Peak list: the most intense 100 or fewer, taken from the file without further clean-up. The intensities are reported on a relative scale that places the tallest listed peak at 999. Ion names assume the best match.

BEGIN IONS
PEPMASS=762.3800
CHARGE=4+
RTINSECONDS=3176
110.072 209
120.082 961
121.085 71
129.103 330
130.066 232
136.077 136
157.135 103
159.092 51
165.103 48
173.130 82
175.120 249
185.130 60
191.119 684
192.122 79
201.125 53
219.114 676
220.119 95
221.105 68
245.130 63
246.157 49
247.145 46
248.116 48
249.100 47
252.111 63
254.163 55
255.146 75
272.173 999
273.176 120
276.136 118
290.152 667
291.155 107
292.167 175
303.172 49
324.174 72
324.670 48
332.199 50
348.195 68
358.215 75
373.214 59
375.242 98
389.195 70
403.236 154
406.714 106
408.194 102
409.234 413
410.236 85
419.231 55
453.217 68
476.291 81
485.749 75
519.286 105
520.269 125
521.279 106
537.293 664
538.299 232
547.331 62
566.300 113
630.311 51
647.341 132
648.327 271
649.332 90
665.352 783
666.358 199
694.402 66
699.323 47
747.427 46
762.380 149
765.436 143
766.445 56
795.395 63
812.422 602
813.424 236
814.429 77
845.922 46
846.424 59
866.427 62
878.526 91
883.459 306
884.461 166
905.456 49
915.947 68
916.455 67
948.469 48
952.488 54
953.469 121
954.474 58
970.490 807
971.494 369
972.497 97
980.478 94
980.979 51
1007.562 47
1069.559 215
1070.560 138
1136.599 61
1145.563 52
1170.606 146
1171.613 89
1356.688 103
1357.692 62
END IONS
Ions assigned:
mz,ion
272.173,y2
120.082,F immonium
970.490,y8
665.352,y5
191.119,a2
219.114,b2
290.152,b3
537.293,y4
812.422,y6
409.234,y3
971.494,y8 iso1
883.459,y7
648.327,y5-17
175.120,y1
813.424,y6 iso1
538.299,y4 iso1
1069.559,y9
110.072,H immonium
666.358,y5 iso1
292.167,YK internal
884.461,y7 iso1
403.236,b4
762.380,parent^4
1170.606,y10
765.436,b7
1070.560,y9 iso1
136.077,Y immonium
520.269,y4-17
953.469,y8-17
273.176,y2 iso1
276.136,FQ internal
566.300,b5
291.155,b3 iso1
406.714,y6^2
1356.688,y11
157.135,AL-28 internal
375.242,a4
972.497,y8 iso2
220.119,b2 iso1
980.478,b17-18^2
878.526,b8
649.332,y5-17 iso1
1171.613,y10 iso1
410.236,y3 iso1
173.130,TV-28 internal
476.291,ALYK internal
192.122,a2 iso1
814.429,y6 iso2
485.749,y8^2
255.146,y2-17
121.085,F immonium iso1
348.195,ALY internal
694.402,b6
795.395,y6-17
252.111,NH internal
1357.692,y11 iso1
866.427,y7-17
1136.599,b10
185.130,AL internal
846.424,b15^2 iso1
954.474,y8-17 iso1
766.445,b7 iso1
254.163,y2-18
952.488,y8-18
201.125,TV internal
159.092,W immonium
980.979,b17-18^2 iso1
332.199,FAL internal
324.670,y5-17^2
1007.562,b9
747.427,b7-18
845.922,b15^2
Proposed peptides: {"AFALYKAIEEGVNHM(ox)WTVSAFQQHPR": "90%"}
Chemical formula: C139H204N38O38S
Monoisotopic mass: 3045.4919 Da
Precursor mass error: -0.3 ppm
Intensity explained: 86%
Cleavages seen: 20 of 25
Measured neutral mass: 3045.491 Da
Residues the ladder does not order: A1-F2, G11-M15

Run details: Biological source: Homo sapiens. Peptides were produced with trypsin as the protease. The method of fragmentation was HCD.